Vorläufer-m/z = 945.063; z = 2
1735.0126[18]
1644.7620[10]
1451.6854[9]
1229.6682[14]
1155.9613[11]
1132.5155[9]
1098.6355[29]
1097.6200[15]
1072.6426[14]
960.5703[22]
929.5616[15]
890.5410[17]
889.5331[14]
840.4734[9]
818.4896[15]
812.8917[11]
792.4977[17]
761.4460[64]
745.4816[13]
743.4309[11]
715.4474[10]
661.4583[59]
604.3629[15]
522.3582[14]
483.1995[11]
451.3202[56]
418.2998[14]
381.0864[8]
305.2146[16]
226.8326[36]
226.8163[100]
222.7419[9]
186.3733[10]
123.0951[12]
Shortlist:
#1 (+304.21)-LADTIAAHMPLK(+304.21) (prob. 99%)
Modifications: a TMTpro tag on the N-terminus and a TMTpro tag on K12
Chemical formula: C73[13C]14H147N17[15N]4O22S
Monoisotopic mass: 1888.1101 Da
Share of listed intensity explained: 37%
Cleavages seen: 8 of 11
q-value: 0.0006
Order not shown by the fragments: A2-D3, T4-I5, P10-L11
Explained peaks:
* 451.3202 = y1+ +K(+304.21)
* 661.4583 = y3+ +PL
* 792.4977 = y4+ +M
* 929.5616 = y5+ +H
* 418.2998 = b1+ +(+304.21)-L
* 604.3629 = b3+ +AD
* 818.4896 = b5+ +TI
* 889.5331 = b6+ +A
* 960.5703 = b7+ +A
* 1097.6200 = b8+ +H
* 305.2146 = whole tag

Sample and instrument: Digest: trypsin. Mass spectrometer used: Orbitrap Fusion Lumos.